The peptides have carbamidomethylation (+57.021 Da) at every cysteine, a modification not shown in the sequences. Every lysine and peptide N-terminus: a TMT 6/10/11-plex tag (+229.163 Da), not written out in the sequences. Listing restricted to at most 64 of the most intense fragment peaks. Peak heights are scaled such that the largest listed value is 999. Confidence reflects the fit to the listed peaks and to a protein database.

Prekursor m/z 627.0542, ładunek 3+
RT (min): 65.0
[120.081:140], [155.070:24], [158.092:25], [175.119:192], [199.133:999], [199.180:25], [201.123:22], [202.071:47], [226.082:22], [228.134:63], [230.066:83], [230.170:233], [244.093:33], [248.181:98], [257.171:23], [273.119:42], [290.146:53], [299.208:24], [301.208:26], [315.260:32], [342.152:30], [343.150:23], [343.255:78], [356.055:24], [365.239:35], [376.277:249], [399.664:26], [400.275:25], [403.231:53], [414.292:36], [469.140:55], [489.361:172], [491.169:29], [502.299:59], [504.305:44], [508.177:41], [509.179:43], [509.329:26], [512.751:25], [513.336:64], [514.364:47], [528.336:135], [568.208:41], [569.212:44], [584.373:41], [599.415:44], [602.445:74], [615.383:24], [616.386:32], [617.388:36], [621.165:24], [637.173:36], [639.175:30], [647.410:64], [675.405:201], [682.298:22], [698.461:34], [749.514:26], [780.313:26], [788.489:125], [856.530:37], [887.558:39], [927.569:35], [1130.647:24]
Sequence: ALNFLVNEFLLK [99%]
PTMs: only the fixed ones; Molecular formula: C85[13C]8H149N17[15N]2O21; Monoisotopic mass: 1878.1385 Da; Mass error: +1.2 ppm; Intensity explained: 34%; Cleavages seen: 10 of 11; Protein match: RAB11-binding protein RELCH (Relch, A0A8I5ZRA1); Location: 258-269; Taxon: Rattus norvegicus; Neutral mass: 1878.141 Da
Assignments: 120.081 = F immonium | 230.170 = whole tag | 301.208 = b1 | 376.277 = y1 | 414.292 = b2 | 489.361 = y2 | 528.336 = b3 | 602.445 = y3 | 647.410 = a4 | 675.405 = b4 | 749.514 = y4 | 788.489 = b5 | 887.558 = b6 | 1130.647 = b8

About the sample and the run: The sample was sourced from Rattus norvegicus. Sample conditions: material: whole brain. Digestion: trypsin. The spectra come from Orbitrap Fusion, and fragmentation was by HCD.